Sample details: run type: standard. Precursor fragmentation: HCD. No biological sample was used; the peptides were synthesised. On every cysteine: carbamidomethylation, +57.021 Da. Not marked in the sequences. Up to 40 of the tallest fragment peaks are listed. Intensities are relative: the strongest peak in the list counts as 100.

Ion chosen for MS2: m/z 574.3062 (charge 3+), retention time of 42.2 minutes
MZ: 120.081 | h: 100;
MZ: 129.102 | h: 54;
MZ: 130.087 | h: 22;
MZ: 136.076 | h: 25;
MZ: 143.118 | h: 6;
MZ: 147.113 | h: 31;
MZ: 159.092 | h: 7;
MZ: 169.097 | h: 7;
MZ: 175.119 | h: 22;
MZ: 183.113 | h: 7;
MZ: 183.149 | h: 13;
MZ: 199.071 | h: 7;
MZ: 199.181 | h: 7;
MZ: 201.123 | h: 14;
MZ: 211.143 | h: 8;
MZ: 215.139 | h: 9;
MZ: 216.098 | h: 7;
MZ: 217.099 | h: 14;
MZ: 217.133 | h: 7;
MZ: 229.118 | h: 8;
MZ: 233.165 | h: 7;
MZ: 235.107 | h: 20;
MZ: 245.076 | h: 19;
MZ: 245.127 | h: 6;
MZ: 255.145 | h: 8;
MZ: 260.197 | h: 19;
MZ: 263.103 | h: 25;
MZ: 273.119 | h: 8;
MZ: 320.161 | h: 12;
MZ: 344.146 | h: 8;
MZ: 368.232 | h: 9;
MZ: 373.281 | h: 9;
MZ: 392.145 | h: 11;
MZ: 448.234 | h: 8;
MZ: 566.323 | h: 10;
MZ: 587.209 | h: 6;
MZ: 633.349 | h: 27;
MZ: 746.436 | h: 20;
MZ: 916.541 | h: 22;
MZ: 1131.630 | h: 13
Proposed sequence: FDEVVSQGLLGKLCR - confident, 99%
Modified residues: only the fixed ones
Formula: C75H125N21O23S
Calculated monoisotopic mass: 1719.8978 Da
Mass error: -0.6 ppm
Matched intensity: 53%
Bonds covered: 8 of 14
Assigned peaks: 175.119 -> y1+, 448.234 -> y3+, 633.349 -> y5+, 746.436 -> y6+, 916.541 -> y8+, 1131.630 -> y10+, 566.323 -> y10++, 263.103 -> b2+, 392.145 -> b3+, 235.107 -> a2+, 201.123 -> int EV-CO, 216.098 -> int SQ, 229.118 -> int EV, 245.076 -> int DE, 273.119 -> int SQG, 344.146 -> int DEV, 120.081 -> immonium F